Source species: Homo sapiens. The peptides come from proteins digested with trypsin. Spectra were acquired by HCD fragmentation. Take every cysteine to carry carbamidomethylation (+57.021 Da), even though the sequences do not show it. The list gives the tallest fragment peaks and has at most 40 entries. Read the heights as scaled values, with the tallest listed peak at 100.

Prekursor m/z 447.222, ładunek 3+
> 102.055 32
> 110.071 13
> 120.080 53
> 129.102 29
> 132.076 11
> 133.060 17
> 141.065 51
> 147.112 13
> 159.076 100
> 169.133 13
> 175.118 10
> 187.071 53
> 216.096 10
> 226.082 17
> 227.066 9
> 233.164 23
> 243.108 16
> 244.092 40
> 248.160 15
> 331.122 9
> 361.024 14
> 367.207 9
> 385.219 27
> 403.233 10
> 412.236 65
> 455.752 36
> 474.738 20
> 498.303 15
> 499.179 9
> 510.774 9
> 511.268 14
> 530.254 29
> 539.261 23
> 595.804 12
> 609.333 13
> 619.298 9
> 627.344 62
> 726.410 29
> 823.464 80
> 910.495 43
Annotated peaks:
y1 +K	147.112
y2 +T	248.160
y3 +H	385.219
y4 +L	498.303
y5 +E	627.344
y6 +V	726.410
y7 +P	823.464
y7^2	412.236
y8 +S	910.495
y8^2	455.752
b2 +GE	187.071
y1-18	129.102
y3-18	367.207
y5-18	609.333
y7-18^2	403.233
y9-18^2	510.774
y9-17^2	511.268
b5-18	499.179
a2	159.076
QS internal	216.096
N[Deamidated]Q internal	244.092
N[Deamidated]QS internal	331.122
imm(E)	102.055
imm(H)	110.071
Assignment: GEN[Deamidated]QSPVELHTK - 60% / GENQ[Deamidated]SPVELHTK - 35%
The site of the modification is ambiguous.
Protein: Carbonic anhydrase 3 (CA3, P07451) | Residues: 25-36 | Measured neutral mass: 1338.644 Da